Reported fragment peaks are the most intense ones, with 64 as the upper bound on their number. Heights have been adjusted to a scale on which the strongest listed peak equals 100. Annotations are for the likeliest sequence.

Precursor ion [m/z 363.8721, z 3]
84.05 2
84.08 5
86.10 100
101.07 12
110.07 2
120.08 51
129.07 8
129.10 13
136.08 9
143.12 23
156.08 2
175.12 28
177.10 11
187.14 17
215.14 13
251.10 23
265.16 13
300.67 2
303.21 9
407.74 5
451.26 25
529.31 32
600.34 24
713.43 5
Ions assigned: 175.12 [y1], 303.21 [y2], 529.31 [y4], 265.16 [y4²⁺], 600.34 [y5], 300.67 [y5²⁺], 713.43 [y6], 407.74 [y7²⁺], 129.07 [b2], 101.07 [a2], 187.14 [internal TL-CO], 215.14 [internal TL], 84.05 [immonium E-H2O], 84.08 [immonium K-NH3], 86.10 [immonium L/I], 120.08 [immonium F]
Matches:
* AGFTLAPEKR [99%]
Mods: none
Precursor mass error: -3.1 ppm
Bonds covered: 7 of 9
Observed mass: 1088.594 Da

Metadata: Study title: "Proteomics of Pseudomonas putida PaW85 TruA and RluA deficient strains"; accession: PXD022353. Species of origin: Pseudomonas putida KT2440. The sample: strain: PaW85 (KT2440 isogenic); material: whole cells; genotype: rluA deletion; medium: M9 glucose + casamino acids; time: mid-log phase. Digestion was done with trypsin. Data were collected on LTQ Orbitrap XL.